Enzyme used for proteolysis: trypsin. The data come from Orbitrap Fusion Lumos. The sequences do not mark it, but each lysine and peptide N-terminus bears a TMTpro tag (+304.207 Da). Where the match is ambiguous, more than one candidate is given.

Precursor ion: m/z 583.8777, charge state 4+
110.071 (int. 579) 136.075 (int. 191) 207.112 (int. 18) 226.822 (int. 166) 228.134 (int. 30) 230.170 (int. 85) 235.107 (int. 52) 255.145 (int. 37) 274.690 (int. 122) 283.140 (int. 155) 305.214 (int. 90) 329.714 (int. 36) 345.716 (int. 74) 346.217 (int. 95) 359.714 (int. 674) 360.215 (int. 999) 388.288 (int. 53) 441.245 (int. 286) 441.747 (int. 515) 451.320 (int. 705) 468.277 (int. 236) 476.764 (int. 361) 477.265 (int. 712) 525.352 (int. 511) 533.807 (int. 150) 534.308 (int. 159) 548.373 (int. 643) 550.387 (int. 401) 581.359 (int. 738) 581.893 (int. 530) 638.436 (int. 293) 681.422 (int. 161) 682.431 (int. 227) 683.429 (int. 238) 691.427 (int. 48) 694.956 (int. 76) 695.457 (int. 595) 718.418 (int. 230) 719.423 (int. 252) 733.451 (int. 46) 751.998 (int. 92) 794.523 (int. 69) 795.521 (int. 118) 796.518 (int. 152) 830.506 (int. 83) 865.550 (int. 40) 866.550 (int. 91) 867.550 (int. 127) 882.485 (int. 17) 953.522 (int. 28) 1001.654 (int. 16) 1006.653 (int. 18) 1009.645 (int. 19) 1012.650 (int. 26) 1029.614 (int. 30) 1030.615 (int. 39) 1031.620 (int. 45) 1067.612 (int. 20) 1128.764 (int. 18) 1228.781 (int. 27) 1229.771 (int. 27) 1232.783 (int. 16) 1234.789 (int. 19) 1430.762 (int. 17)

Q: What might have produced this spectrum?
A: KQALILNLPGQPK
How sure: secure, 99%

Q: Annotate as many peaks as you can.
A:
451.320,y1
548.373,y2
695.457,b7 2+
581.893,b5 2+
525.352,b4 2+
638.436,b6 2+
283.140,internal PGQ
274.690,y2 2+
751.998,b8 2+
305.214,whole tag
830.506,y5
733.451,y4

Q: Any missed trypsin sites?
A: Yes, 1; the enzyme did not cut after K1.